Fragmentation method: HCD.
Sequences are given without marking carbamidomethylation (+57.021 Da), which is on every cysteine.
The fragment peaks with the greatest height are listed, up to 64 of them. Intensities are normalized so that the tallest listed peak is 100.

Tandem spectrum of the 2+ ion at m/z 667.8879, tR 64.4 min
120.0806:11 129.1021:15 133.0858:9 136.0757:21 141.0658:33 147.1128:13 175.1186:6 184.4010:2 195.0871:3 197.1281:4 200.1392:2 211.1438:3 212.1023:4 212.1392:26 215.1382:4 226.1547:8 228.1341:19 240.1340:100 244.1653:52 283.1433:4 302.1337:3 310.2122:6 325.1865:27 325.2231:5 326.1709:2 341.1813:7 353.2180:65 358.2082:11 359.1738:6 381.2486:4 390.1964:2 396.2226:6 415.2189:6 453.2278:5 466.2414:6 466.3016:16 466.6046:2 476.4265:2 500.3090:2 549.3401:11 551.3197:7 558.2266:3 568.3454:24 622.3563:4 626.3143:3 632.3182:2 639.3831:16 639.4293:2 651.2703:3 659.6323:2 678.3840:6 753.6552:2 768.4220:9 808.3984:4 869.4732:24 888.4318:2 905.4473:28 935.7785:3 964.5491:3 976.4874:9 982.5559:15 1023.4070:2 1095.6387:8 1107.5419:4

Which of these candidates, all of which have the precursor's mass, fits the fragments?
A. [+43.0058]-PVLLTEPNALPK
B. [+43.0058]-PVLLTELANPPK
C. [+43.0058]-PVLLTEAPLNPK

C fits best. Counting the matched b and y ions gives 11 for A, 11 for B and 13 for C.

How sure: 0.99
Marked peaks:
- b2, 240.13
- b3, 353.22
- y2, 244.17
- b1, 141.07
- int PLN, 325.19
- a2, 212.14
- y5, 568.35
- y8, 869.47
- int LN, 228.13
- y6, 639.38
- b4, 466.30
- y1-18, 129.10
- y9, 982.56
- y1, 147.11
- y3, 358.21
- b5-18, 549.34
- y7, 768.42
- y2-18, 226.15
- y10, 1095.64
- y3-17, 341.18
- y5-17, 551.32
- int LTEA, 415.22
- b6-18, 678.38
- int APLN, 396.22
- a3, 325.22
- int NP, 212.10
- int LT-18, 197.13
- int LT, 215.14
- y6-17, 622.36
- int TEA, 302.13
- y9-18, 964.55
- int PL, 211.14
- int LN-28, 200.14